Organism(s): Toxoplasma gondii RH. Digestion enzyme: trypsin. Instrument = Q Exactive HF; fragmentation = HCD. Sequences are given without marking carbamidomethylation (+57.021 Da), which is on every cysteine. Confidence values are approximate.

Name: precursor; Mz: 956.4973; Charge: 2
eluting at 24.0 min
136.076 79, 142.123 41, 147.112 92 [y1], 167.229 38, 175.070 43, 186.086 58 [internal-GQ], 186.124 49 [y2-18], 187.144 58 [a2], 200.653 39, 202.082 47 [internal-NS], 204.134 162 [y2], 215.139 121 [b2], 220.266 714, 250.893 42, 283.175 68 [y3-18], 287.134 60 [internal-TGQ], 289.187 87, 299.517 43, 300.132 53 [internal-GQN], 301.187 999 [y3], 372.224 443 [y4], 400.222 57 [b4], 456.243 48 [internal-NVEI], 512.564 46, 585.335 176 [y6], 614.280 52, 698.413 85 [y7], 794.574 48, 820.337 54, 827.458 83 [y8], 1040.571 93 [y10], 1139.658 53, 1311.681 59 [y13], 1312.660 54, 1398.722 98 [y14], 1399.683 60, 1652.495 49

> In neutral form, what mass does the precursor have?
1910.980 Da, calculated as (m/z − 1.00728) × 2.

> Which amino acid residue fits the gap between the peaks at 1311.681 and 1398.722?
The distance between the peaks is 87.041, which fits the residue mass of serine (S), 87.032.

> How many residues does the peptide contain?
A total of 19 residues.

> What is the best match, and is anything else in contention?
#1 LTGQNSGDVNVEINVAPGK: 0.99

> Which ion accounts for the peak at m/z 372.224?
It is y4 at m/z 372.224: the last 4 residues (APGK), charge 1+.

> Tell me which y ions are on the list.
y1, y2, y3, y4, y6, y7, y8, y10, y13 and y14.

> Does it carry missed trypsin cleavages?
Missed sites: 0.